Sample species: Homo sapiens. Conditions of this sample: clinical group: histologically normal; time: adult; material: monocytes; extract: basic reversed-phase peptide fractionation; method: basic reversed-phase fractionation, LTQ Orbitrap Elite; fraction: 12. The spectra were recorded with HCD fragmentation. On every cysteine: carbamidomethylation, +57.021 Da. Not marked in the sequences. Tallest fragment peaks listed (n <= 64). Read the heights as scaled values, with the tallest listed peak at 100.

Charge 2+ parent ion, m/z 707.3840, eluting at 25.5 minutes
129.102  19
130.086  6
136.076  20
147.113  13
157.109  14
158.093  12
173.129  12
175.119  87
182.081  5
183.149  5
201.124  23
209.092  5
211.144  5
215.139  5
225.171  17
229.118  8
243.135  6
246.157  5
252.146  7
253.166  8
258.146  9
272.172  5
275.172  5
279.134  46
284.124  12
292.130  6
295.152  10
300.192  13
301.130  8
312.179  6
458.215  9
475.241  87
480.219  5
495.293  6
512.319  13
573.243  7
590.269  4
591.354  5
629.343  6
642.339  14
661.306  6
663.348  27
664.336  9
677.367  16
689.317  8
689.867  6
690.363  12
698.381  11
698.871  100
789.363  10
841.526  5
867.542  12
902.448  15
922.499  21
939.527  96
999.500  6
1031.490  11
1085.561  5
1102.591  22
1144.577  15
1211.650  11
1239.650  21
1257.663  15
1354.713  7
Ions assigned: Y immonium (136.076) | y1-H2O+ (157.109) | y1-NH3+ (158.093) | y1+ (175.119) | internal LE-CO (215.139) | internal LE (243.135) | b2-NH3+ (253.166) | y2-NH3+ (295.152) | internal YH (301.130) | y2+ (312.179) | y3-NH3+ (458.215) | y3+ (475.241) | b4-NH3+ (495.293) | b4+ (512.319) | y4-NH3+ (573.243) | y4+ (590.269) | y5+ (661.306) | parent-H2O++ (698.381) | parent-NH3++ (698.871) | y6+ (789.363) | y7+ (902.448) | b8-NH3+ (922.499) | b8+ (939.527) | y8+ (1031.490) | b9-NH3+ (1085.561) | b9+ (1102.591) | y9+ (1144.577) | a10+ (1211.650) | b10+ (1239.650) | y10+ (1257.663)
Proposed sequence: RLLEIQADYHR (0.99)
Modifications: none
Monoisotopic mass: 1412.7524 Da
Mass error: +0.7 ppm